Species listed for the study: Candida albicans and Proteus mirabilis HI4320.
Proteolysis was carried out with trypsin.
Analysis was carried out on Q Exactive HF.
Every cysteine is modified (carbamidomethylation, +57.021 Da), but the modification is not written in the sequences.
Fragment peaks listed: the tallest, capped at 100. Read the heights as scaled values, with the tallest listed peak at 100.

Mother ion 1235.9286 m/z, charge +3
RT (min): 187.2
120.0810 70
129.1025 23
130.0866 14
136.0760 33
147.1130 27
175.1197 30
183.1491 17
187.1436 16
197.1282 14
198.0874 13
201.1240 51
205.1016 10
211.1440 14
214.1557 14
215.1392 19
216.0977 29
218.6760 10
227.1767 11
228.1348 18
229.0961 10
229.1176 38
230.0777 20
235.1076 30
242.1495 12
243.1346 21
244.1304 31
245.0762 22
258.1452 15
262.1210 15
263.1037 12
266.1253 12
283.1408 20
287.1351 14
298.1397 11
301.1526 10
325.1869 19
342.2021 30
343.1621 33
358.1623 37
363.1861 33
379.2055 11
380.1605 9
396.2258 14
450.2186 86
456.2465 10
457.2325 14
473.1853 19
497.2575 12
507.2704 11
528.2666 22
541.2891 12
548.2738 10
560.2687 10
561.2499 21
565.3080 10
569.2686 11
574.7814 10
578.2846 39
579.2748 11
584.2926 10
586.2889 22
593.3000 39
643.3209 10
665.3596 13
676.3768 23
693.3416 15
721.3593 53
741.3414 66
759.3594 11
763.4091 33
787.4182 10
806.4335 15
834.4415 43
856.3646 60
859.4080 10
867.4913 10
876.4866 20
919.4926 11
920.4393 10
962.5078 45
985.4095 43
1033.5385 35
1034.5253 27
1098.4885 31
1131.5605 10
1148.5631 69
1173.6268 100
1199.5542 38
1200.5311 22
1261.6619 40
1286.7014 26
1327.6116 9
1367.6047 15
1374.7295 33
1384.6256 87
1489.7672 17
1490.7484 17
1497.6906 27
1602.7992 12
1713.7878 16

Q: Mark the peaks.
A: Imm-F (120.0810); y1-H2O (129.1025); y1-NH3 (130.0866); Imm-Y (136.0760); y1 (147.1130); internal-TL-CO (187.1436); internal-TL-H2O (197.1282); internal-SQ-H2O (198.0874); internal-DI-CO (201.1240); internal-QL-CO (214.1557); internal-TL (215.1392); internal-SQ (216.0977); internal-LL (227.1767); internal-NL (228.1348); internal-DI (229.1176); b2 (230.0777); internal-FS (235.1076); internal-QL (242.1495); internal-LE (243.1346); internal-ED (245.0762); y2-H2O (258.1452); internal-DF (263.1037); internal-HQ (266.1253); internal-GQT (287.1351); internal-DIL (342.2021); b3 (343.1621); internal-DLE (358.1623); y3 (363.1861); internal-LHQ (379.2055); y4 (450.2186); b4 (456.2465); internal-DLED (473.1853); internal-HQLQ (507.2704); y5-H2O (560.2687); y5-NH3 (561.2499); a5 (565.3080); b10 2+ (574.7814); y5 (578.2846); b5 (593.3000); b6 (721.3593); y6 (741.3414); b7 (834.4415); y7 (856.3646); b8 (962.5078); y8 (985.4095); b9 (1033.5385); y9 (1098.4885); b10-NH3 (1131.5605); b10 (1148.5631); y10 (1199.5542); b11 (1261.6619); y11 (1327.6116); y12-NH3 (1367.6047); b12 (1374.7295); y12 (1384.6256); b13 (1489.7672); y13 (1497.6906)

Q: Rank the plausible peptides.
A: DNLLHQLQADILDLEDFSQIGQTLEDYQSSEK (99%)

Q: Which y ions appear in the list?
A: y1, y3, y4, y5, y6, y7, y8, y9, y10, y11, y12 and y13.